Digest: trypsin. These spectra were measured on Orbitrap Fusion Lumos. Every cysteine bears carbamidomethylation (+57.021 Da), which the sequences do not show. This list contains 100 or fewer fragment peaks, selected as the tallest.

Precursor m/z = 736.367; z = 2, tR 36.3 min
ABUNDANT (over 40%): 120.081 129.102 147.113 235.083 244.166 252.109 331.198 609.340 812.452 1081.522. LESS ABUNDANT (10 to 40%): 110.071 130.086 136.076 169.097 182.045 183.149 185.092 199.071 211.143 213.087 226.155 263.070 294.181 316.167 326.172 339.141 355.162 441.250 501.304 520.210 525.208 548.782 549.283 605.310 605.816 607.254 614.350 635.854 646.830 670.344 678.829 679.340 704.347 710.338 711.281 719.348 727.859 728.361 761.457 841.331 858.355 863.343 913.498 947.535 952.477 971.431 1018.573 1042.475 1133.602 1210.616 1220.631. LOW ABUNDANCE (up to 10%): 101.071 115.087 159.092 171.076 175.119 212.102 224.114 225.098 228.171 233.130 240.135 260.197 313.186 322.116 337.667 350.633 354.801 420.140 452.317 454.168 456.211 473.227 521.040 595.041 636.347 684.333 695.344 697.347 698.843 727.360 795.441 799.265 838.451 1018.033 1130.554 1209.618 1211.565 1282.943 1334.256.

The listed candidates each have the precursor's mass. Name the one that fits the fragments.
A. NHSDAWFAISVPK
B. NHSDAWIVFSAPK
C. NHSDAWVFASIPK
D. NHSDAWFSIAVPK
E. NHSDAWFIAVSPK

NHSDAWFIAVSPK (E). Matching the b and y ions to the spectrum gives 15 for A, 13 for B, 13 for C, 14 for D and 17 for E.

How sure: very high, 99%
Peak annotations: {"b2": 252.109, "y1-H2O": 129.102, "y2": 244.166, "y1": 147.113, "b2-NH3": 235.083, "y3": 331.198, "imm F": 120.081, "y11": 1220.631, "imm H": 110.071, "y1-NH3": 130.086, "y5": 501.304, "b3": 339.141, "y8": 947.535, "b7-NH3": 841.331, "prec-NH3++ M+1": 728.361, "y10": 1133.602, "b7": 858.355, "b9": 1042.475, "y12-H2O++": 670.344, "b6": 711.281, "y7": 761.457, "y9": 1018.573, "prec-NH3++": 727.859, "b5": 525.208, "b8": 971.431, "y2-H2O": 226.155, "b3-NH3": 322.116, "b4": 454.168, "imm W": 159.092, "prec-H2O++": 727.360, "a2": 224.114, "y3-H2O": 313.186}